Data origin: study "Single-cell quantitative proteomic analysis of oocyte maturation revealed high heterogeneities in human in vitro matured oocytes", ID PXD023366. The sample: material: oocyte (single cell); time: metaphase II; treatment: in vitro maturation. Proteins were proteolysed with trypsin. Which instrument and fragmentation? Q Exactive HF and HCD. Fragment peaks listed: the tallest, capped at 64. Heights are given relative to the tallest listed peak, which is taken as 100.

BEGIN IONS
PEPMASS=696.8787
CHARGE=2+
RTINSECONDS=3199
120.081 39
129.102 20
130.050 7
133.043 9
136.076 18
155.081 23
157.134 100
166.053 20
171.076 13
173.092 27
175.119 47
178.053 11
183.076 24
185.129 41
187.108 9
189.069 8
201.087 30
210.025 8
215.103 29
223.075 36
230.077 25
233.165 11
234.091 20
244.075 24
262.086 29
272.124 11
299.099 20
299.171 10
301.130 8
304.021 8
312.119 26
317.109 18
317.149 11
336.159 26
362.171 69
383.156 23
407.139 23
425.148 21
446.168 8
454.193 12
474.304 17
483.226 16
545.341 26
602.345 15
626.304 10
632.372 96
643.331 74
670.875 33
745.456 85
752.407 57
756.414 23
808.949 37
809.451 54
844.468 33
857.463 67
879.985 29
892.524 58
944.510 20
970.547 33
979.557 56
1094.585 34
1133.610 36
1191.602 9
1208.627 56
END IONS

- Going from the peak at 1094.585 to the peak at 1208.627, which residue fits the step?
  It works out to 114.042, which fits asparagine (N) (residue mass 114.043).

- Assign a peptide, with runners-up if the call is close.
  AINDSFLSASLVR, probability 99%

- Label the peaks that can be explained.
  175.119,y1
474.304,y4
545.341,y5
632.372,y6
745.456,y7
892.524,y8
979.557,y9
1094.585,y10
1208.627,y11
185.129,b2
299.171,b3
1191.602,y11-NH3
157.134,a2
299.099,int. NDS-H2O
317.109,int. NDS
120.081,imm F

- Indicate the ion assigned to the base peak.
  The peak at m/z 157.134 comes from a2, that is, the first 2 residues (AI), charge 1+, minus CO.

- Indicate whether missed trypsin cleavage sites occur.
  No, none.

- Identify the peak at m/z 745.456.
  Peak m/z 745.456 -> y7: the last 7 residues (LSASLVR), charge 1+.

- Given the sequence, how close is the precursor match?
  The m/z should be 696.8777 in theory, so the error is +1.4 ppm.